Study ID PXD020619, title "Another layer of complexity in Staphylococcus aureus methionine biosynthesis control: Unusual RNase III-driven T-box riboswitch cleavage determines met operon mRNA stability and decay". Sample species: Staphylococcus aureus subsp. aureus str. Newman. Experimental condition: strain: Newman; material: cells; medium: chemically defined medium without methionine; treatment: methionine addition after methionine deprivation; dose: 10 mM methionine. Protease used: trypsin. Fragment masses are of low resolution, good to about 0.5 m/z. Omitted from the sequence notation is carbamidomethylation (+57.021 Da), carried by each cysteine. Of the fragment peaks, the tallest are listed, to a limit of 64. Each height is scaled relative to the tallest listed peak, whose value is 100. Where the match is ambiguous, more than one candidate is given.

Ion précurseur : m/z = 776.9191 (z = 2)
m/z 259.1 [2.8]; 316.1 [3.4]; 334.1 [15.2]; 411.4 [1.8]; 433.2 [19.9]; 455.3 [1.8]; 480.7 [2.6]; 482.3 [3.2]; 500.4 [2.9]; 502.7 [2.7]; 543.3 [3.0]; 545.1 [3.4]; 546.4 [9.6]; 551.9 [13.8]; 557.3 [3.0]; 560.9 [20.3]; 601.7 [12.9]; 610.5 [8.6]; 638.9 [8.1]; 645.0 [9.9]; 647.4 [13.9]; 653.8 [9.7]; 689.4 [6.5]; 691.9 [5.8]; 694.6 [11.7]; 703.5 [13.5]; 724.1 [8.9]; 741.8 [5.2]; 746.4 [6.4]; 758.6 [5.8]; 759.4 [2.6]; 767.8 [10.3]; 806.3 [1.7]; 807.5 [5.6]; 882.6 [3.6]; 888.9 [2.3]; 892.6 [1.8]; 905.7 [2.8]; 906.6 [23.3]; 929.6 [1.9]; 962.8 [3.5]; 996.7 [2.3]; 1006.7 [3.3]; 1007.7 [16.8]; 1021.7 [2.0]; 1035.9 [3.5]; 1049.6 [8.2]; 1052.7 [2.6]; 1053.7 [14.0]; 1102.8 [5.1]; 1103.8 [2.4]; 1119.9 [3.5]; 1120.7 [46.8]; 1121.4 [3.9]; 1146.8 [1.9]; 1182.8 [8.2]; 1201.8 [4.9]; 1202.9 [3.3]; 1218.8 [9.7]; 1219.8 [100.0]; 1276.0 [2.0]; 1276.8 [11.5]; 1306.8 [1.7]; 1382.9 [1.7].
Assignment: VASLEGNK[+8.0142]VTLVGEE
ID confidence: firm
Elemental formula: C60[13C]6H113N15[15N]2O25 | Calculated monoisotopic mass: 1551.8236 Da | Precursor mass error: +0.1 ppm | Explained intensity: 73% | Backbone bonds with an ion: 12 of 14 | From protein: Xanthine phosphoribosyltransferase (xpt, A6QE68) | Location: 178-192 | Order taken from the database: V1-A2, S3-L4
Fragment matches: 259.1: y(2)-18 | 316.1: y(3)-18 | 334.1: y(3) | 433.2: y(4) | 482.3: b(5)-18 | 500.4: b(5) | 546.4: y(5) | 557.3: b(6) | 560.9: b(11)^2+ | 610.5: b(12)^2+ | 638.9: b(13)^2+ | 647.4: y(6) | 691.9: y(13)^2+ | 694.6: b(14)-18^2+ | 703.5: b(14)^2+ | 746.4: y(7) | 767.8: prec-18^2+ | 807.5: b(8) | 882.6: y(8) | 906.6: b(9) | 996.7: y(9) | 1007.7: b(10) | 1053.7: y(10) | 1102.8: b(11)-18 | 1120.7: b(11) | 1182.8: y(11) | 1201.8: b(12)-18 | 1202.9: b(12)-18 M+1 | 1219.8: b(12) | 1276.8: b(13) | 1382.9: y(13)